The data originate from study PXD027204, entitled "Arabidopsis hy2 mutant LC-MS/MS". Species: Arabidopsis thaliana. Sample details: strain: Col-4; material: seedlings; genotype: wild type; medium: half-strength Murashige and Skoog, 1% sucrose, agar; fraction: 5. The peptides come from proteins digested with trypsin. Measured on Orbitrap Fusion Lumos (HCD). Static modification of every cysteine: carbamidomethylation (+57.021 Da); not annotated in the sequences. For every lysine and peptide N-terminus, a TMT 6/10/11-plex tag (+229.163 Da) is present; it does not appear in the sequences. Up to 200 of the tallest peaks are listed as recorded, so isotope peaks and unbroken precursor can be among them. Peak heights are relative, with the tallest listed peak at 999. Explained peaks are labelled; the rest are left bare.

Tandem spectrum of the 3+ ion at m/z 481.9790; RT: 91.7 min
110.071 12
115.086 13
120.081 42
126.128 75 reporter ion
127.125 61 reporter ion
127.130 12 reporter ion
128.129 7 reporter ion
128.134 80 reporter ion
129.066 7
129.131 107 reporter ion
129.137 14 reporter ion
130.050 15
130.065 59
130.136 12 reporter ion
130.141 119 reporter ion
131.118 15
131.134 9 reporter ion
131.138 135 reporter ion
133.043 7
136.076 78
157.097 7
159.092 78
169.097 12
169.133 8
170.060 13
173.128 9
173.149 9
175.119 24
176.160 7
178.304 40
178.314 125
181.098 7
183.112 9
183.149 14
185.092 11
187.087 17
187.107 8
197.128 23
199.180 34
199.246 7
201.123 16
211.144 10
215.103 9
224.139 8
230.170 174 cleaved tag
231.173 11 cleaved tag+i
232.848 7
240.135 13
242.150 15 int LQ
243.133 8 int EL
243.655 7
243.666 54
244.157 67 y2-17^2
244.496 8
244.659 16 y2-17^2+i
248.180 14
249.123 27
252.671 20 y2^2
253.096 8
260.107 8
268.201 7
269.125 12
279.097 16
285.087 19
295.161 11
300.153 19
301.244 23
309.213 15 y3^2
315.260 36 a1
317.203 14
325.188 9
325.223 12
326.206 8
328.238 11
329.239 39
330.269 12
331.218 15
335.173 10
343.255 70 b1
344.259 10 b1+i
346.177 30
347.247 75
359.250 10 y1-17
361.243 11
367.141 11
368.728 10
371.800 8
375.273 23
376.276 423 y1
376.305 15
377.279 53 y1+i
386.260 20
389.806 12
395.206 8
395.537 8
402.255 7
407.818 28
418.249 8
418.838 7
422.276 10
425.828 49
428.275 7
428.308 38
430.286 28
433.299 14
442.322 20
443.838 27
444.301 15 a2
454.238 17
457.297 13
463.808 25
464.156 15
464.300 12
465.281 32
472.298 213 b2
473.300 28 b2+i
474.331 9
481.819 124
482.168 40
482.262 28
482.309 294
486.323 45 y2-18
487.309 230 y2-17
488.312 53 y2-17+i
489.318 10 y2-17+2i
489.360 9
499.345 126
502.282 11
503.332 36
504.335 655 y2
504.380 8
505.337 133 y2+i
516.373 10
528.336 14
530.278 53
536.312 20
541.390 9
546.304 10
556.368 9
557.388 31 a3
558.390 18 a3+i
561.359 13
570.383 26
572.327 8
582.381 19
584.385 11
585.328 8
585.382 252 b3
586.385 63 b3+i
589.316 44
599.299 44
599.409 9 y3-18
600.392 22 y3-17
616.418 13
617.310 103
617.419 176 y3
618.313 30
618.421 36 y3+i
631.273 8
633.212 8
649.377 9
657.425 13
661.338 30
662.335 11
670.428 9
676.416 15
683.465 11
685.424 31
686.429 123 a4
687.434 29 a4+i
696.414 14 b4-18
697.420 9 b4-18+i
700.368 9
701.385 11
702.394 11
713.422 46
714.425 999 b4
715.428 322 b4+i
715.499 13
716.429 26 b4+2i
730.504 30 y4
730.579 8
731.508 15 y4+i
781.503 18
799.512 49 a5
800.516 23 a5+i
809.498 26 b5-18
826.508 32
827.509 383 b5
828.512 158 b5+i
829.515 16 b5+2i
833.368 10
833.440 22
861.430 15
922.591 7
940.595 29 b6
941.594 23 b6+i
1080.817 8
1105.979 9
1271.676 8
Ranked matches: {"IELELLQK": "confident"}
Modifications: only the fixed ones | Chemical formula: C61[13C]8H120N12[15N]2O18 | Mass error: +2.6 ppm | Matched intensity: 64% | Source protein: Obg-like ATPase 1 (YchF1, Q9SA73) | Observed mass: 1442.915 Da